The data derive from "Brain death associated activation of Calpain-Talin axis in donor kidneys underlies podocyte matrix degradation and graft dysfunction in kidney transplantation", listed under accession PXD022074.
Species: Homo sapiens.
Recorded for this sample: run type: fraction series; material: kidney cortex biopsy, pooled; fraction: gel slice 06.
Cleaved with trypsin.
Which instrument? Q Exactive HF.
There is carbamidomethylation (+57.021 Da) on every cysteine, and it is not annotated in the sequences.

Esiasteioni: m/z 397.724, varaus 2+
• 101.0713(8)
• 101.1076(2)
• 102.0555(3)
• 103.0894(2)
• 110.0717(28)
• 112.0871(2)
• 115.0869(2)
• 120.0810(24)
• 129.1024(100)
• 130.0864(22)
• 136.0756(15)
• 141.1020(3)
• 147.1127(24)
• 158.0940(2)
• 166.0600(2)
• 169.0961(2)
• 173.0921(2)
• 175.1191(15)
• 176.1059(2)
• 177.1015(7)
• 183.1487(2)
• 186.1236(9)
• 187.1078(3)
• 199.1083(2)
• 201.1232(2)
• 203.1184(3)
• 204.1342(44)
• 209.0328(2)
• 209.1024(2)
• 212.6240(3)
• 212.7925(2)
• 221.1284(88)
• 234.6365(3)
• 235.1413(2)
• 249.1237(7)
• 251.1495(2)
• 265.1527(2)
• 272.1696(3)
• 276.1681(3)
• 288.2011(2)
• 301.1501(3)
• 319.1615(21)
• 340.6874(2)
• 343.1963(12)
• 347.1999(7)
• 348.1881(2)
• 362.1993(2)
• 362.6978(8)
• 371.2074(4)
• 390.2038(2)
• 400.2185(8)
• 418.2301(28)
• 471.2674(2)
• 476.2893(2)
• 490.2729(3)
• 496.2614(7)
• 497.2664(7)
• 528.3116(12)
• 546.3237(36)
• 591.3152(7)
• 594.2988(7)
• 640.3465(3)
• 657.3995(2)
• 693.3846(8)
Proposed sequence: TFKVDGK, probability 0.99
Mods: none
Chemical formula: C36H59N9O11
Theoretical neutral mass: 793.4334 Da
Intensity explained: 72%
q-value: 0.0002
Measured neutral mass: 793.433 Da
Order not shown by the fragments: none
Interpreted peaks: 147.1127 (y1) | 204.1342 (y2) | 319.1615 (y3) | 418.2301 (y4) | 546.3237 (y5) | 347.1999 (y6(2+)) | 249.1237 (b2) | 476.2893 (b4) | 591.3152 (b5) | 129.1024 (y1-H2O) | 130.0864 (y1-NH3) | 186.1236 (y2-H2O) | 187.1078 (y2-NH3) | 301.1501 (y3-H2O) | 400.2185 (y4-H2O) | 528.3116 (y5-H2O) | 265.1527 (y5-NH3(2+)) | 221.1284 (a2) | 343.1963 (internal KVD) | 101.1076 (immonium K) | 120.0810 (immonium F)